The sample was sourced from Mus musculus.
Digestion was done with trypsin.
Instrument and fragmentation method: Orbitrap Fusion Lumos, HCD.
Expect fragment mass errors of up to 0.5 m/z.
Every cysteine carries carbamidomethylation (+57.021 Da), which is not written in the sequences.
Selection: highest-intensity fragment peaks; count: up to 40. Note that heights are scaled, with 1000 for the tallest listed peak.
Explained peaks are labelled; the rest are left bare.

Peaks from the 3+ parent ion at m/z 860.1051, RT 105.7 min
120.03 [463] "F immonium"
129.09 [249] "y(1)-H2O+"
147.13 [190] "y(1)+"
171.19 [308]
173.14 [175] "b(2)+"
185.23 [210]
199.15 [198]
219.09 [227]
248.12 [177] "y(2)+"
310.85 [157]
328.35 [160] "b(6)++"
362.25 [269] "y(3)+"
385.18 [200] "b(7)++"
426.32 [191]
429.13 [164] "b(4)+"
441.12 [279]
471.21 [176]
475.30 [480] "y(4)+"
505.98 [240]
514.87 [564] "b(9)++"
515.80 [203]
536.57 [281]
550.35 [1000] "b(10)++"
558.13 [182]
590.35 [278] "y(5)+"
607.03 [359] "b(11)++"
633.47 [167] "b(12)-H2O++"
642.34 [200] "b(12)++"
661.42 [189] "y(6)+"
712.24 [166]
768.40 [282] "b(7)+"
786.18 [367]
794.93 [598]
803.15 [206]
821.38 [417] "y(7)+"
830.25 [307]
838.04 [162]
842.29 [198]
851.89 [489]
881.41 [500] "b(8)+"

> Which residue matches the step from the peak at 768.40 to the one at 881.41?
The observed gap, 113.01, agrees with the residue mass of leucine or isoleucine (L/I), 113.08.

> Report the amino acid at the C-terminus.
Lysine, symbol K.

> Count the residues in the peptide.
It has 23 residues.

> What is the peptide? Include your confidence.
TAKQEPLLFALAVCSQCADINTK - very high

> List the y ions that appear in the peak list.
y1, y2, y3, y4, y5, y6 and y7.

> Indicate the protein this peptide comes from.
RNA-binding protein Ro60 (RO60, O08848), residues 86 to 108.